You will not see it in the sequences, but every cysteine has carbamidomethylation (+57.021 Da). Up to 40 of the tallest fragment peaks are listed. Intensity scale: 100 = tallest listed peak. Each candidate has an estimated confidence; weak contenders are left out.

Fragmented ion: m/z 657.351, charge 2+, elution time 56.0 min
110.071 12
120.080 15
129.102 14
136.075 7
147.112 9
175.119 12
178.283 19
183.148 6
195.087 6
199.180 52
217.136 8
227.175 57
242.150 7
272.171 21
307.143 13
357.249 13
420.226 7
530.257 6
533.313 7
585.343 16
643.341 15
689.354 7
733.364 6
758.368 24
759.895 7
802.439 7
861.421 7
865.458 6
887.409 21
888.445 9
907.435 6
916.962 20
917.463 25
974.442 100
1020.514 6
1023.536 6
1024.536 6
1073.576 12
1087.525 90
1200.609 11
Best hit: ILISEDLEEPR
Confidence: very strong, 99%
Molecular formula: C57H96N14O21; Monoisotopic mass: 1312.6874 Da; Bonds covered: 9 of 10; Taxon: Homo sapiens; Order not shown by the fragments: none
What each peak is: y1 at 175.119; a2 at 199.180; b2 at 227.175; y2 at 272.171; y4 at 530.257; y5 at 643.341; y6 at 758.368; y7 at 887.409; y8 at 974.442; y9 at 1087.525; y10 at 1200.609

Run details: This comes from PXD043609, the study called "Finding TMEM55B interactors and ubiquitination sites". The biological material was derived from Homo sapiens. The sample: strain: U2OS; material: cells; genotype: overexpression of TMEM55B-GFP; extract: GFP immunoprecipitation, gel bands. The digest was prepared with trypsin. Instrument = Orbitrap Fusion Lumos; fragmentation = HCD.